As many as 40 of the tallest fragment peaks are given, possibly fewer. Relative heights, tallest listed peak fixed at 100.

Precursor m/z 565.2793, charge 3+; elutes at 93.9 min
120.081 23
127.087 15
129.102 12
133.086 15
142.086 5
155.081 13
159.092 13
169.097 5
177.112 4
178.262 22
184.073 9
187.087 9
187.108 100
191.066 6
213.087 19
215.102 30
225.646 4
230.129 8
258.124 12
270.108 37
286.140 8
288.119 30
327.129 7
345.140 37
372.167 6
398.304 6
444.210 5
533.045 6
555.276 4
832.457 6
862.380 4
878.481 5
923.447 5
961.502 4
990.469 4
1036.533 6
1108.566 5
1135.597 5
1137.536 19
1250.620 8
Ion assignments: y2 +DG at 191.066 | y3 +P at 288.119 | y4 +G at 345.140 | y5 +V at 444.210 | y8 +KFL at 832.457 | y9 +E at 961.502 | y10 +F at 1108.566 | b2 +DV at 215.102 | b3 +A at 286.140 | b7 at 862.380 | b8 +K at 990.469 | b9 +F at 1137.536 | b10 +L at 1250.620 | y3-H2O at 270.108 | y4-H2O at 327.129 | a2 at 187.108 | internal-GP-CO at 127.087 | internal-GP at 155.081 | internal-PD at 213.087 | internal-AW-CO at 230.129 | internal-AW at 258.124 | internal-AWN at 372.167 | F immonium at 120.081 | W immonium at 159.092
Peptide call: DVAWNFEKFLVGPDG
Reliability: secure
Theoretical neutral mass: 1692.8148 Da
Precursor mass error: +0.8 ppm
Intensity explained: 77%
Bonds covered: 11 of 14
Protein: Glutathione peroxidase 1 (GPX1, P07203)
Location: 159-173
Species: Homo sapiens
Observed mass: 1692.816 Da
Order not fixed by the main ion series: D1-V2, W4-N5, D14-G15

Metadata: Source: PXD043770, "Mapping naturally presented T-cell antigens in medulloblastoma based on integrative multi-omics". Organism of origin: Homo sapiens. Recorded for this sample: material: brain tumor tissue; clinical group: medulloblastoma; extract: HLA class II immunoprecipitation (Tü39 and L243). These are peptides measured without any protease digest. Peptides were fragmented with HCD and the spectra were recorded on Orbitrap Fusion Lumos.